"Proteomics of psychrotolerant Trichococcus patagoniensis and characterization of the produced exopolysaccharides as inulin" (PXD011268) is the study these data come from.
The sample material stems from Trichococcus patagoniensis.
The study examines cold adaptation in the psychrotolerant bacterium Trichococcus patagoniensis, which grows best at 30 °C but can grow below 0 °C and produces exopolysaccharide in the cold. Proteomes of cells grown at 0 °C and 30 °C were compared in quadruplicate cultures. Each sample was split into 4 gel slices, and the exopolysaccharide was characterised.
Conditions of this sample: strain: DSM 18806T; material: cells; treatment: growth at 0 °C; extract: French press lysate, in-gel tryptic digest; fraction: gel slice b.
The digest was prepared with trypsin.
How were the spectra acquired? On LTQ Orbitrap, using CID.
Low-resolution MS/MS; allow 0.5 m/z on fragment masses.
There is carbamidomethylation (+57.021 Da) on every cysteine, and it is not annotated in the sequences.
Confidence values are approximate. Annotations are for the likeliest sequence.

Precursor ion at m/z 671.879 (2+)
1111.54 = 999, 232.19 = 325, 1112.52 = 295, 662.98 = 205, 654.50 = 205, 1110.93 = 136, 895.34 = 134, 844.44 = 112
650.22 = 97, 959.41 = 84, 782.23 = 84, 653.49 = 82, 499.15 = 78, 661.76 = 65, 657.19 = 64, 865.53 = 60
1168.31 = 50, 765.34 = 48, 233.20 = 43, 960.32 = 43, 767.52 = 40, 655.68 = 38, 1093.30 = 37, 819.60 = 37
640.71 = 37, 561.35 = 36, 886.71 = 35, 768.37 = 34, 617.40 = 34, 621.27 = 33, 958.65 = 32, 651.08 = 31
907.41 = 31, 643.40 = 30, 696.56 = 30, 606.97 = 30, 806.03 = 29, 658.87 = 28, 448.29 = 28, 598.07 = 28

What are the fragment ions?
y2 at 232.19, y5 at 561.35, y8 at 844.44, y9 at 959.41, y12++ at 643.40, b5 at 499.15, b6 at 598.07, b8 at 782.23, b9 at 895.34, b11 at 1111.54, y6-NH3 at 657.19, b8-NH3 at 765.34, p-H2O++ at 662.98, y9 iso1 at 960.32, b11 iso1 at 1112.52

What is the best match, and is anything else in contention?
1. GLGRDVALITDGR, probability 0.99

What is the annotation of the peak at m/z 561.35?
The ion at m/z 561.35 is y5, corresponding to the last 5 residues (ITDGR), charge 1+.

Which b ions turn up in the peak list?
b5, b6, b8, b9 and b11.